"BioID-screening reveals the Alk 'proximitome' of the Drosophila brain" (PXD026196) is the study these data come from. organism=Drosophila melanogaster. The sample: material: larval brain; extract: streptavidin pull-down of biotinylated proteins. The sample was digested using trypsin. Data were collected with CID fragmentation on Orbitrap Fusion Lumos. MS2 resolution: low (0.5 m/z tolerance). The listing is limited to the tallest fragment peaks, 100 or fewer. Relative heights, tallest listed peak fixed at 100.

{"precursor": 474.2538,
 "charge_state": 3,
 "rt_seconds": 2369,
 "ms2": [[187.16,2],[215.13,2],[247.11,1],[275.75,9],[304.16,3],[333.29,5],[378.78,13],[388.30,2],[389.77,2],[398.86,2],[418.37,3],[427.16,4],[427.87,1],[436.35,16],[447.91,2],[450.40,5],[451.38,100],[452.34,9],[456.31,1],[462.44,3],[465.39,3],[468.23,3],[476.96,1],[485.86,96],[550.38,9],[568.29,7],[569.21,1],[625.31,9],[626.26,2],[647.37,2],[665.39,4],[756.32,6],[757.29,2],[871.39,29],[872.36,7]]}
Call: HESTLGMDVK[+304.2071]
Conf.: 99%
Could also be: -
Calculated monoisotopic mass: 1419.7353 Da
Error: +3.0 ppm
Share of listed intensity explained: 91%
Precursor neutral mass: 1419.740 Da
Order not shown by the fragments: H1-L5
Identified fragments:
y_2(2+) or b_5-H2O(2+): 275.75
b_6-H2O(2+): 304.16
y_3(2+): 333.29
b_7(2+): 378.78
y_5-H2O(2+): 418.37
b_8(2+): 436.35
y_1: 451.38
y_1 13C: 452.34
prec-H2O(3+): 468.23
b_9(2+): 485.86
y_2: 550.38
b_5: 568.29
b_5 13C: 569.21
b_6: 625.31
b_6 13C: 626.26
y_3-H2O: 647.37
y_3: 665.39
b_7: 756.32
b_7 13C: 757.29
b_8: 871.39
b_8 13C: 872.36